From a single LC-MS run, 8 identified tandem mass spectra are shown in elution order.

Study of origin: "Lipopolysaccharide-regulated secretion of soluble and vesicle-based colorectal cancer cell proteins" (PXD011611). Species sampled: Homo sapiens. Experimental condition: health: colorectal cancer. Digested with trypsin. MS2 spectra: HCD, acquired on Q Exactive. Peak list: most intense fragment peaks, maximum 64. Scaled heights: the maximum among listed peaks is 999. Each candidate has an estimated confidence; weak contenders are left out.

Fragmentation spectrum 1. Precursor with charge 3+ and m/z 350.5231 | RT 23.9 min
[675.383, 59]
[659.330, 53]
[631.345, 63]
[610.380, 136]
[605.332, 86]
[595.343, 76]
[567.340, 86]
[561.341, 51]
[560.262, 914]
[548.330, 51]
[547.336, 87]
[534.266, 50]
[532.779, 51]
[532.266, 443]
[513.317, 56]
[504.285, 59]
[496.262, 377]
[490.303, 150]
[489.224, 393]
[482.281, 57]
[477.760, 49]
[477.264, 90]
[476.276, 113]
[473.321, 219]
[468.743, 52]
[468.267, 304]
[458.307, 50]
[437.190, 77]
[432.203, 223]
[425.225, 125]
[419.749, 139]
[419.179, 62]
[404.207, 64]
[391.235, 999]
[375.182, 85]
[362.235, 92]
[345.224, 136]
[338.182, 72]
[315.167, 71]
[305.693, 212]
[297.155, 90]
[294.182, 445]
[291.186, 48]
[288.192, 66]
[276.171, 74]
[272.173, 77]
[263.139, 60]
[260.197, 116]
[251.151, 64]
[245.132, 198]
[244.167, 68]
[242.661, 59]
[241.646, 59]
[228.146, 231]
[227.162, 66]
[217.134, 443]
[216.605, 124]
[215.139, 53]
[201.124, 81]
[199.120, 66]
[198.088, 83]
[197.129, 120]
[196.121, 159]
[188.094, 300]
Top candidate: RAM[+15.9949]GGAVPFK
Probability: 0.99
Fragment ions:
294.182: y2
391.235: y3
196.121: y3 2+
490.303: y4
561.341: y5
675.383: y7
228.146: b2
375.182: b3
188.094: b3 2+
432.203: b4
216.605: b4 2+
489.224: b5
560.262: b6
659.330: b7
276.171: y2-H2O
425.225: b5-CH4SO
496.262: b6-CH4SO
404.207: a4
532.266: a6
197.129: int(VP)

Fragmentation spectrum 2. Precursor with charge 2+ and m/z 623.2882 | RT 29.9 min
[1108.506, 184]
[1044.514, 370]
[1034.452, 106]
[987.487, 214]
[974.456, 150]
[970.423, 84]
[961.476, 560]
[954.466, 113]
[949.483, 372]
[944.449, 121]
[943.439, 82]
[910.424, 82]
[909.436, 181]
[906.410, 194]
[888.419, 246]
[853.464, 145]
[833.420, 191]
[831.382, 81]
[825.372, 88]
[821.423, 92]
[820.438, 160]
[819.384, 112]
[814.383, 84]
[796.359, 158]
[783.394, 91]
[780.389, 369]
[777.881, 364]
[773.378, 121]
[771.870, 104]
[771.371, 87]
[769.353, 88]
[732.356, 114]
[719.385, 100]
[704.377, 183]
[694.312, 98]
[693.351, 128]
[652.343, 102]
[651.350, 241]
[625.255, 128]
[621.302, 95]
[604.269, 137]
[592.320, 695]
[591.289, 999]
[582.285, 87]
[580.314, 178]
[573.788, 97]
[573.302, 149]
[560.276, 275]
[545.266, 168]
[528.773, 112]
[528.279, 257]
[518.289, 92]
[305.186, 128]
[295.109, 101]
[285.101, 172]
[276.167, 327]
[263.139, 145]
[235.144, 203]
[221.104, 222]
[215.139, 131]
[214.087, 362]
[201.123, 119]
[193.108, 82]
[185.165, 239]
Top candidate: HM[+15.9949]QEWLETR
Probability: 0.99
Fragment ions:
276.167: y2
518.289: y4
704.377: y5
833.420: y6
961.476: y7
1108.506: y8
285.101: b2
970.423: b7
944.449: y7-NH3
1044.514: y8-CH4SO
221.104: b2-CH4SO
906.410: b7-CH4SO
591.289: precursor-CH4SO 2+

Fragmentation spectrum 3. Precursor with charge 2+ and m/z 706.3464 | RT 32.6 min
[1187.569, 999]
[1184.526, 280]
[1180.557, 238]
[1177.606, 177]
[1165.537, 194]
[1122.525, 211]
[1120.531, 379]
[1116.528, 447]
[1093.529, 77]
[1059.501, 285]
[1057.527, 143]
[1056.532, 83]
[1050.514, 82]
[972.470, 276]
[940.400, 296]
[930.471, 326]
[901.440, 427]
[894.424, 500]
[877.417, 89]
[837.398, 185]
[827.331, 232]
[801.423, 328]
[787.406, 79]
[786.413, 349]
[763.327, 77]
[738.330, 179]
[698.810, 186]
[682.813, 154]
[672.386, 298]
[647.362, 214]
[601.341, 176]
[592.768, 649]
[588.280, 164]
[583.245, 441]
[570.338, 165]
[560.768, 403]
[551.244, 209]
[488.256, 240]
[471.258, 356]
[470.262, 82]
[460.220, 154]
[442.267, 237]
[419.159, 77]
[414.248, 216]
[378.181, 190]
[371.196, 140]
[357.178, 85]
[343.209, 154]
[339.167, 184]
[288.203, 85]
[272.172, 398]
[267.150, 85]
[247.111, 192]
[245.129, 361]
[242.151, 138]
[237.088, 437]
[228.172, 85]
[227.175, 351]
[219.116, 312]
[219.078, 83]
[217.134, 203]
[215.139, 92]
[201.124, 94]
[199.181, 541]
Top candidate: VKPFIC[+57.0215]TM[+15.9949]PM[+15.9949]R
Probability: 0.90
Fragment ions:
827.331: y6
940.400: y7
1184.526: y9
592.768: y9 2+
228.172: b2
763.327: y6-CH4SO
1120.531: y9-CH4SO
560.768: y9-CH4SO 2+

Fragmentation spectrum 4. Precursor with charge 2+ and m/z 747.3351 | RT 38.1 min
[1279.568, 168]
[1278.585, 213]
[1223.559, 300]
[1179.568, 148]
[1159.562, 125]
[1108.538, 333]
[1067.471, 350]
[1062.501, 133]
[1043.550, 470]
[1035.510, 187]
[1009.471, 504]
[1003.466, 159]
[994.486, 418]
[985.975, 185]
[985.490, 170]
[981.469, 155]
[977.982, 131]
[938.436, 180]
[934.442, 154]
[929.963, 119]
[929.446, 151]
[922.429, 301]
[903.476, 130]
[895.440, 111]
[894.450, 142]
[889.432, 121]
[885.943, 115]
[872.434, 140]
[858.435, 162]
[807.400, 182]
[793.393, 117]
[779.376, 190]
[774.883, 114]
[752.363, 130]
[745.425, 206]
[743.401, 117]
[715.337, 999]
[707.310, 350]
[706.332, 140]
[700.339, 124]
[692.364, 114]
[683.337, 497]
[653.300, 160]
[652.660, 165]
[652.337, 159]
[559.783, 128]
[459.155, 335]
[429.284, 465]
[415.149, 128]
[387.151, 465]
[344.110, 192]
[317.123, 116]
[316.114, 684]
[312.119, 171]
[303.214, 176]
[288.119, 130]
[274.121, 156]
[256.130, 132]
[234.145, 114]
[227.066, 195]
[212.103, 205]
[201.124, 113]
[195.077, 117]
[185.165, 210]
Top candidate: [-17.0265]-QAEM[+15.9949]LDDLM[+15.9949]EKR
Probability: 0.90
Fragment ions:
303.214: y2
807.400: y6
922.429: y7
1035.510: y8
312.119: b3
459.155: b4
743.401: y6-CH4SO
858.435: y7-CH4SO
715.337: precursor-CH4SO 2+

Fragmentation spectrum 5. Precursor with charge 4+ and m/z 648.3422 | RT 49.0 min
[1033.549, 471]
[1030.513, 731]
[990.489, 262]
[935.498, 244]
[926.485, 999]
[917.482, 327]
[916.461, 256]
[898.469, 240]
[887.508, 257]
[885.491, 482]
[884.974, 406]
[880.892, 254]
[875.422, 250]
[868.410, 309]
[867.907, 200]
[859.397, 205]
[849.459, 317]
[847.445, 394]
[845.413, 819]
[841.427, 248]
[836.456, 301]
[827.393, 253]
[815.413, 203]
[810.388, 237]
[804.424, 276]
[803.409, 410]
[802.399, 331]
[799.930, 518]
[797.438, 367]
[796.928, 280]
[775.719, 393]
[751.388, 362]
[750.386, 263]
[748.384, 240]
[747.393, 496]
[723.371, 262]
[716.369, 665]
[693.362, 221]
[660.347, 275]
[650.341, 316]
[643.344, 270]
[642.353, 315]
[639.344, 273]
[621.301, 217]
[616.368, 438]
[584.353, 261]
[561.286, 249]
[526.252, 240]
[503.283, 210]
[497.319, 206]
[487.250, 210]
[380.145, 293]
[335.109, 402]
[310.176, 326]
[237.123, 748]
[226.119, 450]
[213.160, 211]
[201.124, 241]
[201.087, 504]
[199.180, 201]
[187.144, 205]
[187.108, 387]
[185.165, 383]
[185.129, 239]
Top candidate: AEAGPVTLGTTVDTTHLENVSPRPK
Probability: 0.90
Fragment ions:
497.319: y4
584.353: y5
639.344: y11 2+
747.393: y13 2+
796.928: y14 2+
847.445: y15 2+
926.485: y17 2+
1033.549: y19 2+
797.438: y23 3+
201.087: b2
815.413: b24 3+
917.482: y17-H2O 2+
226.119: int(AGP)

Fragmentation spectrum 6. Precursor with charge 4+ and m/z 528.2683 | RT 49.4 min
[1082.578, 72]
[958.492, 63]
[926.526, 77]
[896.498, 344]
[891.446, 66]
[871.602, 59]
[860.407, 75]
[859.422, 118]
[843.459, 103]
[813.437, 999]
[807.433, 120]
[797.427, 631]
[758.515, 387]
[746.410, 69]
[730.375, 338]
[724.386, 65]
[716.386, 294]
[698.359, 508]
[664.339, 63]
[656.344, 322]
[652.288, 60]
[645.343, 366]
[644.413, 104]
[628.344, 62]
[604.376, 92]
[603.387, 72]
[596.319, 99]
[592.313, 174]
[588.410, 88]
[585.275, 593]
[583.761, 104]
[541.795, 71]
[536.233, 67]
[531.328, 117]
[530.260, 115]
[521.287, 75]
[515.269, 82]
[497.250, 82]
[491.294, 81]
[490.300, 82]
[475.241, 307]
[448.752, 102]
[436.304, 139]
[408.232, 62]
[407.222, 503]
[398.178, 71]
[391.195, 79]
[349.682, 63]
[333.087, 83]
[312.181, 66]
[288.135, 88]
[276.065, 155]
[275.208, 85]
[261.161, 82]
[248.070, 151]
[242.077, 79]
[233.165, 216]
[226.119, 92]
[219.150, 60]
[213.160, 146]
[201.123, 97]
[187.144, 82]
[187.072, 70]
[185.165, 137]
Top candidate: IFM[+15.9949]EKGDM[+15.9949]VTLPAGIYHR
Probability: 0.90
Fragment ions:
312.181: y2
475.241: y3
645.343: y5
716.386: y6
813.437: y7
407.222: y7 2+
926.526: y8
261.161: b2
628.344: y11-H2O 2+
583.761: b10-H2O 2+
233.165: a2
226.119: int(PAG)

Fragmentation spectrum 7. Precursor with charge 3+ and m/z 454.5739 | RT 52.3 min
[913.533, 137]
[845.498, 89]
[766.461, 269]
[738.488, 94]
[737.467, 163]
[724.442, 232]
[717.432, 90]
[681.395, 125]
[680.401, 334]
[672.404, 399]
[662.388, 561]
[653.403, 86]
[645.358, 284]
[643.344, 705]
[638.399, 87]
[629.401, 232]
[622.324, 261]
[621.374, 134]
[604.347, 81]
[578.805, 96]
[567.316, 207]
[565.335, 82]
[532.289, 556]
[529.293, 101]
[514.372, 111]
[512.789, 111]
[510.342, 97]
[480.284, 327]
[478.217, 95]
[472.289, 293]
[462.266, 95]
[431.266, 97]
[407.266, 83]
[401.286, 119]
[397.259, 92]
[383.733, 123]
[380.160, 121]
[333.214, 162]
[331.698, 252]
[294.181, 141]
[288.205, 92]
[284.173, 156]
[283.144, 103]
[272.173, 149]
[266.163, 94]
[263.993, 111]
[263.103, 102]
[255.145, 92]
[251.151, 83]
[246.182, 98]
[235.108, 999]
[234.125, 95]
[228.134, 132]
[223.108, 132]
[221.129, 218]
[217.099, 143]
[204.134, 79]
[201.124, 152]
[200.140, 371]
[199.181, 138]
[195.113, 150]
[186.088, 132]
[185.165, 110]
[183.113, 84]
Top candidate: FC[+57.0215]GLM[+15.9949]VQLLHK
Probability: 0.90
Fragment ions:
284.173: y2
397.259: y3
510.342: y4
638.399: y5
737.467: y6
478.217: b4
266.163: y2-H2O
621.374: y5-NH3

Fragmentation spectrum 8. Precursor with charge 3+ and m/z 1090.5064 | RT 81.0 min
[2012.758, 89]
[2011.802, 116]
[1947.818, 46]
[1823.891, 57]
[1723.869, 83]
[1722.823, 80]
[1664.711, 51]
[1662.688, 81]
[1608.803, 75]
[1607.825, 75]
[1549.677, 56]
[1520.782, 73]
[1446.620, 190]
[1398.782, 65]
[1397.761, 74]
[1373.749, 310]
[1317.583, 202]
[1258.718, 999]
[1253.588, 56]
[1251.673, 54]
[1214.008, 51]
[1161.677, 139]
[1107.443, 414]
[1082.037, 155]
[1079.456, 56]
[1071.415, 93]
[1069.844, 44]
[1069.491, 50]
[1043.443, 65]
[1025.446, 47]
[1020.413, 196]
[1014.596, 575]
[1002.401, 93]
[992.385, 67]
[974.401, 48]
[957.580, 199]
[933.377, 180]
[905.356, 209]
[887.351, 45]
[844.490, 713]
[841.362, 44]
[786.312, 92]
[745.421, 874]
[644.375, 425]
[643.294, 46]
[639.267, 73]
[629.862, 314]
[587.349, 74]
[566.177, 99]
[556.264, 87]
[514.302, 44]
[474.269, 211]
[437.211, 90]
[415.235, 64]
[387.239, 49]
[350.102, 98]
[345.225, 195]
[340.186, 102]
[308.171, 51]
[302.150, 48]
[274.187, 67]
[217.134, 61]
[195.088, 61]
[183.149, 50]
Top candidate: GHLESDM[+15.9949]FSSPLETDSM[+15.9949]DPFGLVTGLEAVR
Probability: 0.99
Fragment ions:
274.187: y2
345.225: y3
474.269: y4
587.349: y5
644.375: y6
745.421: y7
844.490: y8
957.580: y9
1014.596: y10
1161.677: y11
1258.718: y12
629.862: y12 2+
1373.749: y13
1520.782: y14
1607.825: y15
1722.823: y16
1823.891: y17
1082.037: y20 2+
195.088: b2
308.171: b3
437.211: b4
639.267: b6
786.312: b7
933.377: b8
1020.413: b9
1107.443: b10
1317.583: b12
1446.620: b13
1662.688: b15
2011.802: b18
1002.401: b9-H2O
1043.443: b10-CH4SO
1253.588: b12-CH4SO
302.150: int(PFG)
340.186: int(PLE)
350.102: int(SDM[+15.9949])
415.235: int(PFGL)
514.302: int(PFGLV)
556.264: int(PLETD)
643.294: int(PLETDS)